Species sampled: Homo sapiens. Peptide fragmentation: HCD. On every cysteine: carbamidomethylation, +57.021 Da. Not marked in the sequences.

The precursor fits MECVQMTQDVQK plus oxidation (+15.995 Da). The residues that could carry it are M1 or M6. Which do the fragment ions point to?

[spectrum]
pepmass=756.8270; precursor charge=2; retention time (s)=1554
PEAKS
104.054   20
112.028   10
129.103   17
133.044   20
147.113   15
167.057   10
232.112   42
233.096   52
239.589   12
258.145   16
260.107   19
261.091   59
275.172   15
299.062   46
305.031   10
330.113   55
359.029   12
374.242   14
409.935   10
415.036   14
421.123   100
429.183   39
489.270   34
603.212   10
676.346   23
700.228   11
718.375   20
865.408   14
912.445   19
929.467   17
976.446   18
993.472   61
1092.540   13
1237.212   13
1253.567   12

Ion evidence (b2 at 261.091, b3 at 421.123 and y8 at 993.472) fits M6, not M1. So it is M6: MECVQM(ox)TQDVQK.

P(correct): 0.99
Peak annotations: 104.054 = imm. M | 129.103 = y1-H2O | 133.044 = imm. C(cam) | 147.113 = y1 | 232.112 = internal CV-CO | 233.096 = a2 | 258.145 = y2-NH3 | 260.107 = internal CV | 261.091 = b2 | 275.172 = y2 | 374.242 = y3 | 421.123 = b3 | 489.270 = y4 | 718.375 = y6 | 865.408 = y7 | 929.467 = y8-CH4SO | 976.446 = y8-NH3 | 993.472 = y8 | 1092.540 = y9